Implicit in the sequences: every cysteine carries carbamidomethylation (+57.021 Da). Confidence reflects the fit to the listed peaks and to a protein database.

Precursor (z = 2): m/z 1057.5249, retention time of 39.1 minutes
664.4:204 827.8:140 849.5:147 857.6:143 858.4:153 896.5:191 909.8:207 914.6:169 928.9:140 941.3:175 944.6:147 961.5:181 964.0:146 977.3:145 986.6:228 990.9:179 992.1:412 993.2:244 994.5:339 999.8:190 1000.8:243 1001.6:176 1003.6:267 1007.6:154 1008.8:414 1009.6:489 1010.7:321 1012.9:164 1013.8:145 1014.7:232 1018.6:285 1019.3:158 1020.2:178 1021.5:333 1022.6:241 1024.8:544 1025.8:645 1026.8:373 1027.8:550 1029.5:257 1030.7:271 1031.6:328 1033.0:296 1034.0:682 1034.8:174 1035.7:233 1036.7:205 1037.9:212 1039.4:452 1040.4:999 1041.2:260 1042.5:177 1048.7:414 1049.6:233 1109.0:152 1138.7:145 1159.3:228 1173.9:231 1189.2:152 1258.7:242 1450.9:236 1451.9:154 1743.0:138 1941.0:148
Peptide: AGSRYENYNYLGTSHLLR
Confidence: probable, 90%
Protein match: Cytochrome b-c1 complex subunit 2, mitochondrial (Uqcrc2, P32551)
Protein positions: 66-83
Organism: Rattus norvegicus
Measured neutral mass: 2113.035 Da
Residues whose order the peaks leave open: A1-R4, Y5-E6, N7-Y8, N9-Y10, L11-R18
Matched peaks: 664.4 = b6, 896.5 = y8, 941.3 = b8, 1048.7 = prec-18^2, 1173.9 = y10, 1450.9 = y12, 1451.9 = y12 M+1, 1743.0 = y14

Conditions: Material from Rattus norvegicus was analysed. Recorded for this sample: material: neonatal rat cardiomyocytes, membrane protein fraction. Proteins were digested with trypsin. Tandem mass spectra were obtained on Orbitrap Fusion Lumos. Fragments were measured at unit resolution, so match them within 0.5 m/z.